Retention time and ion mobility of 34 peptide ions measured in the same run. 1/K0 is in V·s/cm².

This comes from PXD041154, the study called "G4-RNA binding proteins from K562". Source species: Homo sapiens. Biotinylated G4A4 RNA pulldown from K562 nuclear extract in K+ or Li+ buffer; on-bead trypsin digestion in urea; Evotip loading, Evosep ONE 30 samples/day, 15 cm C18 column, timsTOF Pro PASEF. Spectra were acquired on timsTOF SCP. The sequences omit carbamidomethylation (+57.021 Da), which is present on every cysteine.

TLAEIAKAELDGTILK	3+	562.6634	37.5	0.854
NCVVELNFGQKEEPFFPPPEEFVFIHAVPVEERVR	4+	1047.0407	41.5	1.016
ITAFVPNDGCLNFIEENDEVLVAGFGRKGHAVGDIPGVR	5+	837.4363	40.1	1.057
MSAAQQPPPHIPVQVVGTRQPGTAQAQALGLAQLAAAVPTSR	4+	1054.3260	33.9	1.208
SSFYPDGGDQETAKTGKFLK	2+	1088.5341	19.6	1.156
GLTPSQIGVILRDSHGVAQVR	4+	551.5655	29.7	0.838
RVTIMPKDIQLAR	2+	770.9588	20.5	1.041
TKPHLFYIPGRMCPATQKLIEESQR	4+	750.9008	25.9	0.974
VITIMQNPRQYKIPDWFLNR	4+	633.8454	35.7	0.907
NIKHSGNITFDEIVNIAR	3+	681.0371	30.0	0.868
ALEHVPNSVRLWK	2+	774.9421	21.6	1.071
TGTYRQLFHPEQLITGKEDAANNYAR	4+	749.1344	25.3	0.985
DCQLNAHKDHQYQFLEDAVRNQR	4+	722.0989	21.7	0.940
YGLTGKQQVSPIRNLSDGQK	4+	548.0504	18.2	0.847
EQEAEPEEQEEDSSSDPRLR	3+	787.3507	14.2	0.972
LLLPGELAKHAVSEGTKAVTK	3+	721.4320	26.3	1.010
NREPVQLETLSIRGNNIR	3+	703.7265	22.0	0.984
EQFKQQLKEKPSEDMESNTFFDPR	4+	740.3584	22.1	0.952
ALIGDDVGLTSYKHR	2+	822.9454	20.3	1.099
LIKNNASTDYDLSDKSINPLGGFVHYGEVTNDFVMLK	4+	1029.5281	38.3	1.022
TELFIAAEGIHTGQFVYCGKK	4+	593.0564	29.4	0.871
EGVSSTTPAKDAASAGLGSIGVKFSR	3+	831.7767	26.0	1.065
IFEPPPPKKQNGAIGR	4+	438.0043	13.4	0.821
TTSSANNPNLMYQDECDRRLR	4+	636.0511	16.9	0.865
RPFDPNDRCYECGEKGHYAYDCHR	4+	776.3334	14.1	0.943
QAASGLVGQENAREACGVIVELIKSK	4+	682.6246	35.3	0.963
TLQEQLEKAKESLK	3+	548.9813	24.5	0.836
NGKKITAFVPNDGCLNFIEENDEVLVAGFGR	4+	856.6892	39.6	0.995
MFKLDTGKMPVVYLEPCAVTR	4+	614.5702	32.7	0.822
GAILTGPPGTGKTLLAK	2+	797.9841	22.0	1.071
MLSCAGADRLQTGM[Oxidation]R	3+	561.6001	15.5	0.808
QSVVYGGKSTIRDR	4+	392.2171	11.0	0.751
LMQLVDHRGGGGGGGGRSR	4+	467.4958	11.0	0.806
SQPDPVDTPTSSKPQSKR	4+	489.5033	8.7	0.756